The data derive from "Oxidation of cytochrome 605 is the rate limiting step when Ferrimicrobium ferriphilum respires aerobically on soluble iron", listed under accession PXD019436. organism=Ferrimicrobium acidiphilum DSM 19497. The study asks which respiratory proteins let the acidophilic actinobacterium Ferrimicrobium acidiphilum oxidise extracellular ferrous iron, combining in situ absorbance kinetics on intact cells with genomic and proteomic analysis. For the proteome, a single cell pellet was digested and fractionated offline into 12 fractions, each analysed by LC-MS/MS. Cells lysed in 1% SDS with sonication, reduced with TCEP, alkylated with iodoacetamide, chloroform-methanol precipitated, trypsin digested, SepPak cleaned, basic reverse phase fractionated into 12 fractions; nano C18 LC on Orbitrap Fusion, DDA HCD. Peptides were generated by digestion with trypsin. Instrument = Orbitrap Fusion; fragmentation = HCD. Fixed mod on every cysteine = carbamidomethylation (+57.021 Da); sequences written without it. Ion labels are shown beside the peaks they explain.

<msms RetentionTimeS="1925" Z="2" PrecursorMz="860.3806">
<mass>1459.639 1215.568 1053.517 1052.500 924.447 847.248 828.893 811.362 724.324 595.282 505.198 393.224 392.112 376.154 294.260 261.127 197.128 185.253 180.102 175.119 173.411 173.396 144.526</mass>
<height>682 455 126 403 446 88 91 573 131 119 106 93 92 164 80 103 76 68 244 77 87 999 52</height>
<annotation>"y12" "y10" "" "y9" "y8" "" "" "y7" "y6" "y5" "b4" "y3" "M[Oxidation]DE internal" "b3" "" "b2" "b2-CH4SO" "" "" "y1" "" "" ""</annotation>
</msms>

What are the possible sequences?
LM[Oxidation]DEYQLSESDAFR
Estimated probability: 0.99

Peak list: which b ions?
b2, b3 and b4.

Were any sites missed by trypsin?
It has none.